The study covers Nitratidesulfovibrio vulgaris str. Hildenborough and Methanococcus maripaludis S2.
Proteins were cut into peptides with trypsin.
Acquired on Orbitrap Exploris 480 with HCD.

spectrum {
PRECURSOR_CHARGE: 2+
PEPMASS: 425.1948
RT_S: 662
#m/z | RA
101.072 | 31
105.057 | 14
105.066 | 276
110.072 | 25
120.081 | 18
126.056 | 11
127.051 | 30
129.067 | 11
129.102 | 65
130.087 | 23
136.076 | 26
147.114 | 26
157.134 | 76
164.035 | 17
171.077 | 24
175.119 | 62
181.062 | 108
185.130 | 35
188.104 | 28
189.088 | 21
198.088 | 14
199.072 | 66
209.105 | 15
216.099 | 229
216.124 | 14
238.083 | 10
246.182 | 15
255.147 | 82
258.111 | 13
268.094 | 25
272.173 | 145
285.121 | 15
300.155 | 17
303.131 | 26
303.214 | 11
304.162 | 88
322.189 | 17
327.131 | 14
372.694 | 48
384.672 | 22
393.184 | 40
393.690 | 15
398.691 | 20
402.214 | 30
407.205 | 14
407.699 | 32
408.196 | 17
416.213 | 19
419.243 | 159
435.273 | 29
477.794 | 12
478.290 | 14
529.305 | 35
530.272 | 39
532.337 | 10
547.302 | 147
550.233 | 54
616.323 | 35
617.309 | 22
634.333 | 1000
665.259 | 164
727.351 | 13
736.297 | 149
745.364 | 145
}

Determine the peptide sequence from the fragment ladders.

The precursor ion at m/z 425.1948 carries charge 2+, so its neutral mass is 848.375 Da.

y series, read from the C-terminus, starting from water plus a proton (19.018):
y1 175.119: +156.101 = R
y2 304.162: +129.043 = E
y4 550.233: +246.071 = a gap that could be D + M
y5 665.259: +115.026 = D
y6 736.297: +71.038 = A
The last y ion falls 113.09 short of MH+, which corresponds to L/I

In the b series, reading runs from the N-terminus and begins at a proton (1.007):
b2 185.130: +184.123 = a gap that could be A + L/I
b3 300.155: +115.025 = D

From these steps alone: LAD[246.071 Da]ER. I and L are not distinguished.

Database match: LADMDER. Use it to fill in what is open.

MD weighs 246.067, for the gap of 246.071.
Whole peptide: calculated 848.370 Da, measured 848.375.

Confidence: 0.99
Fragment ions:
y5: 665.259
y6: 736.297
y2: 304.162
a2: 157.134
y1: 175.119
y4: 550.233
b2: 185.130
b3: 300.155
Likely interfering peptide: SQSQFPR (2+), giving b2 216.099, y2 272.173, b3 303.131, y3 419.243, y4 547.302, y5 634.333